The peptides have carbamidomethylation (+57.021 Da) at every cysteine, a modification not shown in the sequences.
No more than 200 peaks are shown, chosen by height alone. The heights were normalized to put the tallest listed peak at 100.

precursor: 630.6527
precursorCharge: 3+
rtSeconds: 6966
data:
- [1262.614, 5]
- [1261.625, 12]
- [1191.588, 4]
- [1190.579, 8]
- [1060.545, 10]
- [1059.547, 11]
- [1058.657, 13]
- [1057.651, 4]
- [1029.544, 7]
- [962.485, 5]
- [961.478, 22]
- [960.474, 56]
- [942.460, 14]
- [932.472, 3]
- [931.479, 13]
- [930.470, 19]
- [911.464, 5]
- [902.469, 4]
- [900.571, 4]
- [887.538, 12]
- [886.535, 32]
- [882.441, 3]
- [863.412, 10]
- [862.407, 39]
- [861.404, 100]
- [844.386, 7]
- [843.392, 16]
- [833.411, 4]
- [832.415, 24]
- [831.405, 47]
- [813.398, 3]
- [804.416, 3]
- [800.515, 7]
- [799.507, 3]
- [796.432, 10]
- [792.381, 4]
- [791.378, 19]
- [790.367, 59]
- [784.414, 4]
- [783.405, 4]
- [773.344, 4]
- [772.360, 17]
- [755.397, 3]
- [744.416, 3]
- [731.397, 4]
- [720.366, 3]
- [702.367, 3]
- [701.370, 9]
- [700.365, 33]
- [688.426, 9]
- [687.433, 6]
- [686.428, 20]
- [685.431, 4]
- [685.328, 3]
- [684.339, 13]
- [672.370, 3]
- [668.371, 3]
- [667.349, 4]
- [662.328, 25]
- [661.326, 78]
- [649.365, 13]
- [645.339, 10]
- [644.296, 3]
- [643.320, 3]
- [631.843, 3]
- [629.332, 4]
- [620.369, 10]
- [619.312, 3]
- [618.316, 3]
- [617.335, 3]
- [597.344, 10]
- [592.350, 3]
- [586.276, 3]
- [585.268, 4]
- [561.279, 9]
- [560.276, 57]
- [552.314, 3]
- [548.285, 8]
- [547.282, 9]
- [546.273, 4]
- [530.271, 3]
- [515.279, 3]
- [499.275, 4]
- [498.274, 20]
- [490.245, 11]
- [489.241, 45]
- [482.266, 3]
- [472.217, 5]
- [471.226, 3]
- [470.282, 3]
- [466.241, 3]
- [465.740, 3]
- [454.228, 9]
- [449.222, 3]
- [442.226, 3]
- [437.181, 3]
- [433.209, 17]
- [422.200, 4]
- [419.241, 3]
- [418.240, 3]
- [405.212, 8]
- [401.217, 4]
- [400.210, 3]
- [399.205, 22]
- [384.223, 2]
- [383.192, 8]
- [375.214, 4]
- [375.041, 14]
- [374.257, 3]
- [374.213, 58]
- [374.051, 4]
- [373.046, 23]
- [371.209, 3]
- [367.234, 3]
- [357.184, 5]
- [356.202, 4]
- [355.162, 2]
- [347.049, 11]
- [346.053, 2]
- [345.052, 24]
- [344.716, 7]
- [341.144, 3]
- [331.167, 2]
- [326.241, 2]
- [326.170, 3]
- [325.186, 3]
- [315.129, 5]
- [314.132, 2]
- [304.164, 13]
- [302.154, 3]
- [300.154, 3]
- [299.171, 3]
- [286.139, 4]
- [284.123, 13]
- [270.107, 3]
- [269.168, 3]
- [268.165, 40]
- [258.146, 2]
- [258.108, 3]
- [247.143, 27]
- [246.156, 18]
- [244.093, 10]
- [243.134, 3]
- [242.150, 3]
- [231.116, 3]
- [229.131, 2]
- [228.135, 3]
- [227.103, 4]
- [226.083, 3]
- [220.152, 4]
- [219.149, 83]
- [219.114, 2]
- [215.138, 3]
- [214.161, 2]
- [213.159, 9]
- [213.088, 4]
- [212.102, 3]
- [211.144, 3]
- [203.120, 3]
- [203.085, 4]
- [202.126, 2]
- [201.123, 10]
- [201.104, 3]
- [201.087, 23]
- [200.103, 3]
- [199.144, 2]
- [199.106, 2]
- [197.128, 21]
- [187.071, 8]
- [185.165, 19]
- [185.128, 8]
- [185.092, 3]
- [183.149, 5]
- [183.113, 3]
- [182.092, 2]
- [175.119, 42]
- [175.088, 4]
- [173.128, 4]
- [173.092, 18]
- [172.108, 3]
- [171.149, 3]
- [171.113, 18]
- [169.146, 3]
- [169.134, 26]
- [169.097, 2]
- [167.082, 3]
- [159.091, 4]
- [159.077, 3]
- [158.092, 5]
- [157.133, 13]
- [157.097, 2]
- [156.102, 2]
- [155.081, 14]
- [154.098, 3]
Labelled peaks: {"175.119": "y1+ +R", "246.156": "y2+ +A", "374.213": "y3+ +Q", "489.241": "y4+ +D", "560.276": "y5+ +A", "661.326": "y6+ +T", "331.167": "y6++", "790.367": "y7+ +E", "861.404": "y8+ +A", "960.474": "y9+ +V", "1059.547": "y10+ +V", "1190.579": "y11+ +M", "1261.625": "y12+ +A", "247.143": "b2+ +FV", "304.164": "b3+ +G", "433.209": "b4+ +E", "700.365": "b7+ +PVA", "831.405": "b8+ +M", "930.470": "b9+ +V", "1029.544": "b10+ +V", "158.092": "y1-NH3+", "356.202": "y3-H2O+", "357.184": "y3-NH3+", "471.226": "y4-H2O+", "472.217": "y4-NH3+", "643.320": "y6-H2O+", "644.296": "y6-NH3+", "772.360": "y7-H2O+", "773.344": "y7-NH3+", "843.392": "y8-H2O+", "422.200": "y8-H2O++", "942.460": "y9-H2O+", "720.366": "y14-H2O++", "229.131": "b2-H2O+", "813.398": "b8-H2O+", "219.149": "a2+", "405.212": "a4+", "672.370": "a7+", "155.081": "TA-H2O internal", "157.097": "VG internal", "159.077": "GE-CO internal", "169.134": "PV-CO internal", "171.113": "VA internal", "171.149": "VV-CO internal", "172.108": "QA-CO internal", "173.092": "TA internal", "187.071": "GE internal", "197.128": "PV internal", "199.106": "EP-CO internal", "199.144": "VV internal", "200.103": "QA internal", "201.087": "AE internal", "203.085": "AM internal", "203.120": "MV-CO internal", "227.103": "EP internal", "231.116": "MV internal", "244.093": "DQ internal", "268.165": "PVA internal", "284.123": "GEP internal", "286.139": "VGE internal", "300.154": "VAE internal", "302.154": "VAM internal", "315.129": "ADQ internal", "326.170": "EPV internal", "383.192": "VGEP internal", "399.205": "PVAM internal", "498.274": "PVAMV internal", "597.344": "PVAMVV internal", "220.152": "a2+ 13C", "269.168": "PVA internal 13C", "375.214": "y3+ 13C", "400.210": "PVAM internal 13C", "490.245": "y4+ 13C", "499.275": "PVAMV internal 13C", "561.279": "y5+ 13C", "662.328": "y6+ 13C", "701.370": "b7+ 13C", "702.367": "b7+ 13C2", "791.378": "y7+ 13C", "792.381": "y7+ 13C2", "832.415": "b8+ 13C", "862.407": "y8+ 13C", "863.412": "y8+ 13C2", "931.479": "b9+ 13C", "961.478": "y9+ 13C", "962.485": "y9+ 13C2", "1060.545": "y10+ 13C", "1191.588": "y11+ 13C"}
Peptide: FVGEPVAMVVAETADQAR
Confidence in the match: 99%
Modifications: none | Share of listed intensity explained: 71% | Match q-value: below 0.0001 | Protein: Xanthine dehydrogenase family protein, large subunit (SPO3019, Q5LP33) | Protein positions: 109-126

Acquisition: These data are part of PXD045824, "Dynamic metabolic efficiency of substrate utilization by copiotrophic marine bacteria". Species in the dataset: Alteromonas macleodii and Ruegeria pomeroyi DSS-3. Sample conditions: strain: DSS-3; material: cells; medium: acetate. For digestion, trypsin was used. Instrument: Orbitrap Fusion.